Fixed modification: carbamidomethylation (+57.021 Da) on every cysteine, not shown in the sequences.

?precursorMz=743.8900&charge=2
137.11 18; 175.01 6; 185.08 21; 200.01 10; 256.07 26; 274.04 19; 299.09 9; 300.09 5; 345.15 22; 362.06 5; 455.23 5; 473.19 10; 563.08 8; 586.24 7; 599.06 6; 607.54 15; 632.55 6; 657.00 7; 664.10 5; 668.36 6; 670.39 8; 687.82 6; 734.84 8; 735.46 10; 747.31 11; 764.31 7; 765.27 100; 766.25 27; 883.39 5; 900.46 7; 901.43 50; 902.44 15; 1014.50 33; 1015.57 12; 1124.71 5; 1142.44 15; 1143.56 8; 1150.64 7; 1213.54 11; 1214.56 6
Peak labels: 175.01: b2, 185.08: y1, 256.07: b3-H2O, 274.04: b3, 300.09: y2, 345.15: b4, 455.23: b5-H2O, 473.19: b5, 586.24: b6, 607.54: y11^2, 657.00: y12^2, 668.36: y6, 734.84: parent-H2O^2, 747.31: y7-H2O, 765.27: y7, 766.25: y7 iso1, 883.39: y8-H2O, 901.43: y8, 902.44: y8 iso1, 1014.50: y9, 1015.57: y9 iso1, 1142.44: y10, 1143.56: y10 iso1, 1213.54: y11, 1214.56: y11 iso1
Best match: SSVAQIK(+8.01)PSSGHDR(+10.01) (99%)
PTMs: a heavy SILAC label on K7 and a heavy SILAC label on R14 | Elemental formula: C48[13C]12H101N15[15N]6O22 | Calculated mass: 1485.7655 Da | Intensity explained: 79% | Bond coverage: 9 of 13 | From protein: Pre-mRNA-splicing factor CWC22 homolog (CWC22, Q9HCG8) | Position in protein: 3-16 | Species: Homo sapiens | Measured neutral mass: 1485.765 Da | Residues whose order the peaks leave open: S9-H12

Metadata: Taxon: Homo sapiens. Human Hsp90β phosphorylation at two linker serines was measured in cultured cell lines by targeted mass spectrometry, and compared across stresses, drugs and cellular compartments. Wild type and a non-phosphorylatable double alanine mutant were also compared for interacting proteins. Recorded on Orbitrap Fusion. MS2 resolution: low (0.5 m/z tolerance).